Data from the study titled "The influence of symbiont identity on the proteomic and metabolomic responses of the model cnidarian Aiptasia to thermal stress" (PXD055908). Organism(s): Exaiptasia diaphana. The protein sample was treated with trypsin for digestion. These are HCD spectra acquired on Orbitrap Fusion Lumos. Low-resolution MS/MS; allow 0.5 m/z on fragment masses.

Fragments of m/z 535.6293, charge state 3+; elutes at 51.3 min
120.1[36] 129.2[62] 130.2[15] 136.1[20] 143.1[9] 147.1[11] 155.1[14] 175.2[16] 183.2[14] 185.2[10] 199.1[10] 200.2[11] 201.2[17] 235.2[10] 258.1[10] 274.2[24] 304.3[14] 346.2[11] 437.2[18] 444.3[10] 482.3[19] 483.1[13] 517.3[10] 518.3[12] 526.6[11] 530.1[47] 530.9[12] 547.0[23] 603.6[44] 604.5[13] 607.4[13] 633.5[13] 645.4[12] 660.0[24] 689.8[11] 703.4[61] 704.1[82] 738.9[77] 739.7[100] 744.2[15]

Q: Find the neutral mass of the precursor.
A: 1603.866 Da, which is the difference m/z − 1.00728 multiplied by 3.

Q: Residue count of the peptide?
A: The peptide has 14 residues.

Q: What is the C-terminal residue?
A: R (arginine).

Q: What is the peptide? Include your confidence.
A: KASILEGLADEFRR (confidence 99%)

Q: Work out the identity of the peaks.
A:
m/z 175.2: y1
m/z 607.4: y4
m/z 304.3: y4++
m/z 482.3: y8++
m/z 547.0: y9++
m/z 603.6: y10++
m/z 660.0: y11++
m/z 703.4: y12++
m/z 738.9: y13++
m/z 200.2: b2
m/z 183.2: b2-NH3
m/z 120.1: imm F

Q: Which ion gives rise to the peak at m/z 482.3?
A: That's y8++ at m/z 482.3, in other words the last 8 residues (GLADEFRR), charge 2+.

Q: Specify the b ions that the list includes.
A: b2.

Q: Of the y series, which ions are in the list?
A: y1, y4, y8, y9, y10, y11, y12 and y13.

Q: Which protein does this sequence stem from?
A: Uncharacterized protein (A0A913YR76), residues 206 to 219 (not unique: other genes encoding it, 24).